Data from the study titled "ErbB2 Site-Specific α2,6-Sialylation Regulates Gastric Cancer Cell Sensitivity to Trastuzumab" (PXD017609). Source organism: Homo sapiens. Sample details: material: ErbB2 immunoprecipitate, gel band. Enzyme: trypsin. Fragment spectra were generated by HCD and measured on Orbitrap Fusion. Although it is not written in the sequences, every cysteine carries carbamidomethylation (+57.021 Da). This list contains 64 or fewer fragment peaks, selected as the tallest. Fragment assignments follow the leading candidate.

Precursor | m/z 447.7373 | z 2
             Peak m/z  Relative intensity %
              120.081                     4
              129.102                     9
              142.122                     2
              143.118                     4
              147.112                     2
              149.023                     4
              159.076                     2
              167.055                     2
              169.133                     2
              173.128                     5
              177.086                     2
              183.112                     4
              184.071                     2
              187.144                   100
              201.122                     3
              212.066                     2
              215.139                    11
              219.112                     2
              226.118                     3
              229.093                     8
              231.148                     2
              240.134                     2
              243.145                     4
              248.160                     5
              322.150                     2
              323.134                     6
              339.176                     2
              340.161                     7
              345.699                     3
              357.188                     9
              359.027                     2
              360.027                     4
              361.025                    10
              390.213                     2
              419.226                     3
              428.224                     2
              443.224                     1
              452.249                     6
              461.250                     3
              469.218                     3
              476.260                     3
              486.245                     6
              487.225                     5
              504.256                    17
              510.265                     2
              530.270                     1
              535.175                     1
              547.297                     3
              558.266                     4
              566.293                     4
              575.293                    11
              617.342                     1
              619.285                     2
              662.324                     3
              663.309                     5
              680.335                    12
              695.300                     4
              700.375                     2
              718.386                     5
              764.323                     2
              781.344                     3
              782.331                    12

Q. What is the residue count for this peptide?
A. The peptide has 8 residues.

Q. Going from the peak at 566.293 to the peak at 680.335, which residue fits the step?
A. The residue matching the gap of 114.042 is asparagine (N), residue mass 114.043.

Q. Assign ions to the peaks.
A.
177.09 → y2
452.25 → y4
566.29 → y5
680.34 → y6
215.14 → b2
443.22 → b4
718.39 → b6
159.08 → y2-H2O
662.32 → y6-H2O
663.31 → y6-NH3
700.38 → b6-H2O
187.14 → a2
219.11 → FA internal
229.09 → NN internal
243.15 → NK internal
357.19 → NNK internal
390.21 → NKF internal
461.25 → NKFA internal
504.26 → NNKF internal
120.08 → imm F

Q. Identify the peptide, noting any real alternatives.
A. {"TLNNKFAS": "95%"}

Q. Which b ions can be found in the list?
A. b2, b4 and b6.

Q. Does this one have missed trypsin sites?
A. The chain stayed uncut after K5, which makes 1.